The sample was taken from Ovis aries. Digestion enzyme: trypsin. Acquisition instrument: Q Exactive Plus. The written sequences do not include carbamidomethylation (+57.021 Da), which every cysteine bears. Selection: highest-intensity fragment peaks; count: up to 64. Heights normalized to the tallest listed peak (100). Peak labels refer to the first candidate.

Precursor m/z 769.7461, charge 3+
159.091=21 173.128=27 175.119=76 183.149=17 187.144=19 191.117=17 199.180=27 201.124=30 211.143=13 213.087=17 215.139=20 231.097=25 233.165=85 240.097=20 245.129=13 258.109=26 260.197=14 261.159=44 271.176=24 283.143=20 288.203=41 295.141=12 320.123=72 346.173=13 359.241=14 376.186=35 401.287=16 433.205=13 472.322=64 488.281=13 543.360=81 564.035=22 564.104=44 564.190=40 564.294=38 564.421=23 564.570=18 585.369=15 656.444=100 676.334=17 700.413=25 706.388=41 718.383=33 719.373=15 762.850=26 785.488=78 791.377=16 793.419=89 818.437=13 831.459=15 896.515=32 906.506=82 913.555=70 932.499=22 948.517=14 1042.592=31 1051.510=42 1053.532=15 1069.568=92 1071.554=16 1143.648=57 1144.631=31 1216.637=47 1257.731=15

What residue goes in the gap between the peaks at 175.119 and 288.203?
Observed 113.084, residue mass 113.084, matched to leucine or isoleucine (L/I).

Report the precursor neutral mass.
Applying (m/z − 1.00728) × 3 yields 2306.216 Da.

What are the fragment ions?
175.119,y(1)
288.203,y(2)
401.287,y(3)
472.322,y(4)
543.360,y(5)
656.444,y(6)
785.488,y(7)
913.555,y(8)
1042.592,y(9)
1143.648,y(10)
261.159,b(2)
376.186,b(3)
1051.510,b(9)
271.176,y(2)-NH3
896.515,y(8)-NH3
233.165,a(2)
187.144,internal-IT-CO
213.087,internal-TE-H2O
215.139,internal-IT
231.097,internal-TE
240.097,internal-EQ-H2O
258.109,internal-EQ
320.123,internal-DGF
433.205,internal-DGFI

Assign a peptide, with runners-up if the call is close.
LFDLDKDGFITEQELAAILR
P(correct): 99%

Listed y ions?
y1, y2, y3, y4, y5, y6, y7, y8, y9 and y10.

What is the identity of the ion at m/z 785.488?
m/z 785.488: y(7), the last 7 residues (ELAAILR), charge 1+.

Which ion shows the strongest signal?
What appears at m/z 656.444 is y(6), namely the last 6 residues (LAAILR), charge 1+.